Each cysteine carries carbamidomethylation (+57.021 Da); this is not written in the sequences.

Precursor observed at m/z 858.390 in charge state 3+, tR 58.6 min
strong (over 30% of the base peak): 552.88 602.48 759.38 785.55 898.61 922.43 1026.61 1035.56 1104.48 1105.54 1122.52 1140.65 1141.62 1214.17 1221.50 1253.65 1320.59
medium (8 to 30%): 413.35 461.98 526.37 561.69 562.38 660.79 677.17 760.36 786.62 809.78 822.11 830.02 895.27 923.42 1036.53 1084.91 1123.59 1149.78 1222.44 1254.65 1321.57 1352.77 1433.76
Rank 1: none found
Precursor neutral mass: 2572.148 Da

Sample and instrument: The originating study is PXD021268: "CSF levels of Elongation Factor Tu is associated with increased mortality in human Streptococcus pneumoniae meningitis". Source organism: Homo sapiens. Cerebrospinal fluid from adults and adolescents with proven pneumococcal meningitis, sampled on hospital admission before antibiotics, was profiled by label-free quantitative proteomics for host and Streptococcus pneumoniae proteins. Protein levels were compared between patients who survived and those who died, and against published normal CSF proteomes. Protease used: trypsin. The instrument was LTQ Orbitrap, and the fragmentation method was CID. Fragments were measured at unit resolution, so match them within 0.5 m/z.